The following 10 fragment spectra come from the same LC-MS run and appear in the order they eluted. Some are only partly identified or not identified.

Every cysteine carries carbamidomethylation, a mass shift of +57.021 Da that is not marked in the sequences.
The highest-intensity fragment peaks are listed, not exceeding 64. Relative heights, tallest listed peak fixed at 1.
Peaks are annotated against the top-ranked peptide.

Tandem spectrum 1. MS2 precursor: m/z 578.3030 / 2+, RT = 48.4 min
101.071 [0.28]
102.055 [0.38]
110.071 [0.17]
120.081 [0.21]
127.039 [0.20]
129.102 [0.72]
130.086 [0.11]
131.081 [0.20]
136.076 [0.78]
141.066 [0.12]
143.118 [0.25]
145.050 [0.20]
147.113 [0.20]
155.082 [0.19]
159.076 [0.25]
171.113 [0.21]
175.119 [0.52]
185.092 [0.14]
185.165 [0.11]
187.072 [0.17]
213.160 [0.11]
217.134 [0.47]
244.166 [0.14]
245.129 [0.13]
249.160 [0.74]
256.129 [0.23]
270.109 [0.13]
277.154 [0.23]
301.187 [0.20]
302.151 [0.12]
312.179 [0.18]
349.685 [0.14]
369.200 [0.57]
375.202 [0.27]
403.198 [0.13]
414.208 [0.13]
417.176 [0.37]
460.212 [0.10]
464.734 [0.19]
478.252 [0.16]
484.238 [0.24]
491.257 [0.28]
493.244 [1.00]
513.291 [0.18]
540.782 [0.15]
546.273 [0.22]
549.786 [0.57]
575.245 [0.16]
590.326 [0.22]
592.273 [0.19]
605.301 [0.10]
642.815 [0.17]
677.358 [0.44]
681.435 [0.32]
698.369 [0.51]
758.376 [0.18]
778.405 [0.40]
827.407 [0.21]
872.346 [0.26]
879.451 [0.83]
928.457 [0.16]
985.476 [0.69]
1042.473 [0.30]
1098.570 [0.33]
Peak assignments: 136.076 = immonium Y; 175.119 = y1; 249.160 = a2; 277.154 = b2; 491.257 = y4; 590.326 = y5; 677.358 = y6; 778.405 = y7; 879.451 = y8
First choice: LYTTSVTTNR (strong)
Formula: C49H82N14O18 | Error: -1.5 ppm | Bonds covered: 6 of 9 | From protein: SH3 domain-binding glutamic acid-rich-like protein (DPMN_128955, A0A9D4H845)

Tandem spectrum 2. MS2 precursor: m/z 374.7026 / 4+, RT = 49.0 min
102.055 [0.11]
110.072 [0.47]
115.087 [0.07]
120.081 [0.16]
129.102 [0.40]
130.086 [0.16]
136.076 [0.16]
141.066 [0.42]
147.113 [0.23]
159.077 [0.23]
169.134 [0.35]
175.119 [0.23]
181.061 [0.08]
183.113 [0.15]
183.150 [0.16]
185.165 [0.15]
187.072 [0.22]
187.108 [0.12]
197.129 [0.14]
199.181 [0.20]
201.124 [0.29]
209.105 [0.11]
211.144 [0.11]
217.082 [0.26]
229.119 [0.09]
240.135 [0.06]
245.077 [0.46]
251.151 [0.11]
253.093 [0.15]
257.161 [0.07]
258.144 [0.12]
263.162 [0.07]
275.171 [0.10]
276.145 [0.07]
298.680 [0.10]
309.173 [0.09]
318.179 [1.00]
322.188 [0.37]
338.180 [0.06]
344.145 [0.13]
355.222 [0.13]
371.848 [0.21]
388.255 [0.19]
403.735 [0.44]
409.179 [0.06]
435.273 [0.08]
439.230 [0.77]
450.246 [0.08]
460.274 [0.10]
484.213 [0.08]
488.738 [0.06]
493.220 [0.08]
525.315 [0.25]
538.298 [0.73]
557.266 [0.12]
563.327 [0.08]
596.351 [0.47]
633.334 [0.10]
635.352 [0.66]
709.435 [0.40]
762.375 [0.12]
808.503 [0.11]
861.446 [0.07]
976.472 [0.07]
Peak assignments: no ion series assigned
First choice: none found

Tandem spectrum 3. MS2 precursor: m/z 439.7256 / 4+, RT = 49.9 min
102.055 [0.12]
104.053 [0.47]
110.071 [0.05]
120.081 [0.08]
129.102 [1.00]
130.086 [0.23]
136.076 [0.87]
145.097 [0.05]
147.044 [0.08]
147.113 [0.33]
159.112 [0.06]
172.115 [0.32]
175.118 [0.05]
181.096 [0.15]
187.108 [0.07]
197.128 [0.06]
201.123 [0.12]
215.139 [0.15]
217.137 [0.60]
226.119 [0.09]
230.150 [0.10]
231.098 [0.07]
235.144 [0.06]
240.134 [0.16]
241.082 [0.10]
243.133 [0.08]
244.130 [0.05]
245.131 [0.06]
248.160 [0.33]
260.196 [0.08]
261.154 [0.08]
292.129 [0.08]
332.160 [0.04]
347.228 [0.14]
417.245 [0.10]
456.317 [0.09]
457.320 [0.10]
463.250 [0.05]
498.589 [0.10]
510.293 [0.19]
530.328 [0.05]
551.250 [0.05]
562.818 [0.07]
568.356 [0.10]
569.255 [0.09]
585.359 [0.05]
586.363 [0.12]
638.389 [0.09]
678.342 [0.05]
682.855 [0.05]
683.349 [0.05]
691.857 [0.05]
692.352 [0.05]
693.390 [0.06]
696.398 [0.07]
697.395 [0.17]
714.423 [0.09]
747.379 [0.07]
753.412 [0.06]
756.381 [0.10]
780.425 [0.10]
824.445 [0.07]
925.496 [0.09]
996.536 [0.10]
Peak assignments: no ion series assigned
First choice: none found

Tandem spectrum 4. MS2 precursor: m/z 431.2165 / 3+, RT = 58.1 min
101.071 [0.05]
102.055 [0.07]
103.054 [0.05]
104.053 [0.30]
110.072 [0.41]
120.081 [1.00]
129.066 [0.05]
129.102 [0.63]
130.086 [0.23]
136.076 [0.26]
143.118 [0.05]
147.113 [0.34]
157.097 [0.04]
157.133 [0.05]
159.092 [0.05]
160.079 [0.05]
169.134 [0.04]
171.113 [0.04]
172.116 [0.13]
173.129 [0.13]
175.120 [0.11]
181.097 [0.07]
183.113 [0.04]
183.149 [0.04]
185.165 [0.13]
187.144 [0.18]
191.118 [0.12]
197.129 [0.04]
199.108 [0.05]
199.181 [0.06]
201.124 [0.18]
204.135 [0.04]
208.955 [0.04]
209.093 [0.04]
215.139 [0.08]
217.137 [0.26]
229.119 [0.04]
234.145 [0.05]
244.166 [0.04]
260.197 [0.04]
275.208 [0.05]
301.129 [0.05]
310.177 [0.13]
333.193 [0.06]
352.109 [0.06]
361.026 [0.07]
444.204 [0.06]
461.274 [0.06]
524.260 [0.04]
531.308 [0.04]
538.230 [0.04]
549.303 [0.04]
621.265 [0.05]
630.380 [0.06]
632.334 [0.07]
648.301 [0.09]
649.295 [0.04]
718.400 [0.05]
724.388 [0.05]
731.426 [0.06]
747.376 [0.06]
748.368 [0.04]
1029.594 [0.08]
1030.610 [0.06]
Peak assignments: no ion series assigned
First choice: unassigned

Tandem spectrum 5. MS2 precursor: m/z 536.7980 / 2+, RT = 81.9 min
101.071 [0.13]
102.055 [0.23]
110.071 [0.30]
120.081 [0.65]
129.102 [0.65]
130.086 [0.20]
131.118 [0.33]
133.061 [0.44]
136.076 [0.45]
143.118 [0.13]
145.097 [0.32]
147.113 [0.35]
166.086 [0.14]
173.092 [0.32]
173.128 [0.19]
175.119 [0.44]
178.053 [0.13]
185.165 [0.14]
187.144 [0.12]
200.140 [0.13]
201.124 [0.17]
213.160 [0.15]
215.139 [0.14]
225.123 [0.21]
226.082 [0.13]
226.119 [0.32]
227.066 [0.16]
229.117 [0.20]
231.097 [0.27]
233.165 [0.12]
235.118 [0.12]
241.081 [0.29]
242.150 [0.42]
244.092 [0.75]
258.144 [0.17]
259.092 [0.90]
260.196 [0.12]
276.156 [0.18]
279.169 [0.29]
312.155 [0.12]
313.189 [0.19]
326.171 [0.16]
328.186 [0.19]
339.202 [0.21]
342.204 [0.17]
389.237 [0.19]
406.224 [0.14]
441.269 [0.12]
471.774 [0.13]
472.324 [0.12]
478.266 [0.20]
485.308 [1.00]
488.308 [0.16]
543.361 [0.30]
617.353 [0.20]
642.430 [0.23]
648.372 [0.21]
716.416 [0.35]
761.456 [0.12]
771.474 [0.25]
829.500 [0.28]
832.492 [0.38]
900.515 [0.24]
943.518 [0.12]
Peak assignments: 101.071 = immonium Q; 102.055 = immonium E; 129.102 = y1-H2O; 130.086 = y1-NH3; 147.113 = y1; 226.082 = b2-H2O; 227.066 = b2-NH3; 244.092 = b2; 258.144 = y2-H2O; 276.156 = y2; 389.237 = y3; 488.308 = y4; 617.353 = y5; 716.416 = y6; 829.500 = y7
First choice: DQLVEVIEK (strong)
Formula: C47H81N11O17 | Error: +0.2 ppm | Bonds covered: 7 of 8

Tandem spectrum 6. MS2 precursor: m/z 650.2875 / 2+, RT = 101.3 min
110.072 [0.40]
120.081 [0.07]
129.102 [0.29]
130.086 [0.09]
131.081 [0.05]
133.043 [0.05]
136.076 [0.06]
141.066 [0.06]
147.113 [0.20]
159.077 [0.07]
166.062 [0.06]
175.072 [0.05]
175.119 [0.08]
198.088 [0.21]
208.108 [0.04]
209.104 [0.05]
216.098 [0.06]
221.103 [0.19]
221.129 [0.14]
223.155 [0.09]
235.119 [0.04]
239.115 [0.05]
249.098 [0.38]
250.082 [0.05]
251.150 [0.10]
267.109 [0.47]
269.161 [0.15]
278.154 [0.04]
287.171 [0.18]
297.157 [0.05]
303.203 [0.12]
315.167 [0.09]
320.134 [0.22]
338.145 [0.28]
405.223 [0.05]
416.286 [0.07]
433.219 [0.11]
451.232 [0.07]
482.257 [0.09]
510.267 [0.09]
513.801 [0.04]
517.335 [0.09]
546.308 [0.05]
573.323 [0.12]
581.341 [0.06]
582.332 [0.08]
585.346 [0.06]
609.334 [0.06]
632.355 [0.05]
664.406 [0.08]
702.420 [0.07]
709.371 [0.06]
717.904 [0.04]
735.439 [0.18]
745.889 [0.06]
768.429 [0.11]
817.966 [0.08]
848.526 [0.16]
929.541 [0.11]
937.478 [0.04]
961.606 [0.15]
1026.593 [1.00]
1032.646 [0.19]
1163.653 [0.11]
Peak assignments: 120.081 = immonium F; 129.102 = y1-H2O; 130.086 = y1-NH3; 133.043 = immonium C(cam); 147.113 = y1; 175.072 = a2; 278.154 = y2; 709.371 = y6; 937.478 = y8
First choice: DSCDINIGFMK (strong)
Formula: C54H86N14O19S2 | Error: -2.4 ppm | Bonds covered: 4 of 10 | From protein: Uncharacterized protein (DPMN_184266, A0A9D4I679)
Probably co-isolated: EHALLAFTLGVK/2 at m/z 649.88, with 267.109 = b2; 303.203 = y3; 338.145 = b3; 416.286 = y4; 451.232 = b4; 517.335 = y5; 664.406 = y6; 735.439 = y7; 848.526 = y8; 961.606 = y9; 1032.646 = y10

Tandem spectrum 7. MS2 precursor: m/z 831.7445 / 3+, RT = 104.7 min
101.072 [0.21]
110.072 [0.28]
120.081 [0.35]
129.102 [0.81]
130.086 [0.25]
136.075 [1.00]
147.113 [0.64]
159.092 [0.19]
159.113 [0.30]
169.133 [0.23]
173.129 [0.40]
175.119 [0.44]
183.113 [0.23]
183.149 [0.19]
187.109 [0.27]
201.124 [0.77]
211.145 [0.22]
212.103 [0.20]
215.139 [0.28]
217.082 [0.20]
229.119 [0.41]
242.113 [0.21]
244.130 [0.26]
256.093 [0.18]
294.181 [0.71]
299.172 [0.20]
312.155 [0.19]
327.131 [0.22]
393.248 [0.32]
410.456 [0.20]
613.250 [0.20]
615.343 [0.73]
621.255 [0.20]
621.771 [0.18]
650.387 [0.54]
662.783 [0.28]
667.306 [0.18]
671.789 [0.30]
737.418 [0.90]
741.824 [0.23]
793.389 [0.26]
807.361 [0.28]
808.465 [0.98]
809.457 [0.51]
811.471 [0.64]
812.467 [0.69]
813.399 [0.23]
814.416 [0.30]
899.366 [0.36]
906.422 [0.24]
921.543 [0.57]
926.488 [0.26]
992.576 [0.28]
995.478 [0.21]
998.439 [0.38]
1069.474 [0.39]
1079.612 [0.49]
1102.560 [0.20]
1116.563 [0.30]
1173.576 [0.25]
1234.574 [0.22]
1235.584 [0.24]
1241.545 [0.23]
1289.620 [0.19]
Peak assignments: no ion series assigned
First choice: unknown

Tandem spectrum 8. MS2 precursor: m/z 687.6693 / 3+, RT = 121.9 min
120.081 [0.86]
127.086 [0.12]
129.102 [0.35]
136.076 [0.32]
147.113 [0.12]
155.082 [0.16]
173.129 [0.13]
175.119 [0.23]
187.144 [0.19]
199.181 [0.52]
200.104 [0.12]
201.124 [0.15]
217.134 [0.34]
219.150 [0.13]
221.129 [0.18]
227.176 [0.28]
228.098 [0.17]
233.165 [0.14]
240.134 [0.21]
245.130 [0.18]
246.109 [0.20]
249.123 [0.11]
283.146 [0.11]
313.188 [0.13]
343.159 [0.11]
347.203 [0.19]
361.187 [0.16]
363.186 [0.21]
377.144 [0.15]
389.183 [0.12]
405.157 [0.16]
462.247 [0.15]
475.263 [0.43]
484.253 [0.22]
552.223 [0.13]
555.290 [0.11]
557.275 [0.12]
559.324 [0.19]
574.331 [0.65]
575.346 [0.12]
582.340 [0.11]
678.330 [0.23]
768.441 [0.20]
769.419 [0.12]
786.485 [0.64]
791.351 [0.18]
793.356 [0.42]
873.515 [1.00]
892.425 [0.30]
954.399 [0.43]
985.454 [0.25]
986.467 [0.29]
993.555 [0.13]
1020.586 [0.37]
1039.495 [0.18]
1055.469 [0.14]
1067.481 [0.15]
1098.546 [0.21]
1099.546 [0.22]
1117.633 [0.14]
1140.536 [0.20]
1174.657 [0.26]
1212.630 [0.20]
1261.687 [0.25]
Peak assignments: no ion series assigned
First choice: unidentified
Part of the spectrum fits: SGTIFDNILITDDVAHAEK/3 at m/z 687.02, with 147.113 = y1; 246.109 = b3; 484.253 = y4; 555.290 = y5; 985.454 = y9; 1098.546 = y10

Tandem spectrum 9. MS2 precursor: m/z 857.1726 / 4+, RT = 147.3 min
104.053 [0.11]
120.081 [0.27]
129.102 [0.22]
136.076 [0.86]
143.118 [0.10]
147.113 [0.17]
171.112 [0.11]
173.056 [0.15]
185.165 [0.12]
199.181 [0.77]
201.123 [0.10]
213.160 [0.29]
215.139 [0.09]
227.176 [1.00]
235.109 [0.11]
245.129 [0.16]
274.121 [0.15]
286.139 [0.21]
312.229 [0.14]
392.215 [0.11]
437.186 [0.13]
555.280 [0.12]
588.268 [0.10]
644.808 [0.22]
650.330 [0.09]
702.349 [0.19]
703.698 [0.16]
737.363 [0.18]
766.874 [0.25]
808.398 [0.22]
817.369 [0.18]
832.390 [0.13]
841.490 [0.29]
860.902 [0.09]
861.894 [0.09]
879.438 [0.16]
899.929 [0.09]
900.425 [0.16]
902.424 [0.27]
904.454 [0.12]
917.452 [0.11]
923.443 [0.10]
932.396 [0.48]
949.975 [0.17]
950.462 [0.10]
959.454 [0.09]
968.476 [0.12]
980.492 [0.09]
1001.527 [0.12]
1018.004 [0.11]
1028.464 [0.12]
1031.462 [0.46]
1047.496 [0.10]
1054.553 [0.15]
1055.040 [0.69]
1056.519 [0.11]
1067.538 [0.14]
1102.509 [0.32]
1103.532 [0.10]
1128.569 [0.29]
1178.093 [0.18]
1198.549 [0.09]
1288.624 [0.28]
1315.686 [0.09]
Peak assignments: 104.053 = immonium M; 120.081 = immonium F; 129.102 = y1-H2O; 136.076 = immonium Y; 147.113 = y1; 199.181 = a2; 227.176 = b2; 286.139 = int(GID); 392.215 = y4; 437.186 = int(FMGT); 555.280 = y5; 702.349 = y6; 817.369 = y7; 932.396 = y8; 1031.462 = y9; 1102.509 = y10
First choice: LIIPGGIDTHTHM[+15.9949]QLPFMGTFAVDDFYSGTK (weak); alternatively LIIPGGIDTHTHMQLPFM[+15.9949]GTFAVDDFYSGTK (weak)
The doubt is over which residue is modified.
From protein: dihydropyrimidinase (DPMN_006551, A0A9D4MVN4)

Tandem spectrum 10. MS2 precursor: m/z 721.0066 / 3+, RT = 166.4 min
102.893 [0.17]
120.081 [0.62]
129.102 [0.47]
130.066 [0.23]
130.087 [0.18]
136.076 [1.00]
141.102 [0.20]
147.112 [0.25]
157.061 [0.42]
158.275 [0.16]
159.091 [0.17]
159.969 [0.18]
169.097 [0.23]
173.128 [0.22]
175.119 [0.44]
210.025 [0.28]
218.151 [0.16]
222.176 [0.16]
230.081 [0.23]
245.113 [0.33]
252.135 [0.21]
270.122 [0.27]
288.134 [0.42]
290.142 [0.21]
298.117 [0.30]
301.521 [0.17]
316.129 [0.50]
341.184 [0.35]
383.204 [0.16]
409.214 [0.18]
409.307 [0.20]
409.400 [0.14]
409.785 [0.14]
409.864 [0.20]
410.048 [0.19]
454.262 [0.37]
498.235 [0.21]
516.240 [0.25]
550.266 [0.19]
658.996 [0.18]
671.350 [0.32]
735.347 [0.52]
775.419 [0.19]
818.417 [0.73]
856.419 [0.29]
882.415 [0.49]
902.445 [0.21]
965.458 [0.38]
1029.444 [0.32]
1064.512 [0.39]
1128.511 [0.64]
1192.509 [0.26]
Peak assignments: 120.081 = immonium F; 136.076 = immonium Y; 159.091 = immonium W; 175.119 = y1; 288.134 = a2; 290.142 = y2; 298.117 = b2-H2O; 316.129 = b2; 341.184 = int(PATA); 454.262 = int(PATAI); 498.235 = b4-H2O; 516.240 = b4; 550.266 = y4; 671.350 = y6-CH4SO; 735.347 = y6; 818.417 = y7-CH4SO; 856.419 = b8; 882.415 = y7; 1029.444 = y8; 1128.511 = y9-CH4SO; 1192.509 = y9
First choice: EWISPATAIYM[+15.9949]FGQM[+15.9949]LDR (very strong)
Formula: C97H145N23O29S2 | Error: -1.9 ppm | Bonds covered: 10 of 17

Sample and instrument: The sample was sourced from Dreissena rostriformis bugensis. Enzyme: trypsin. Instrument of acquisition: Q Exactive HF-X.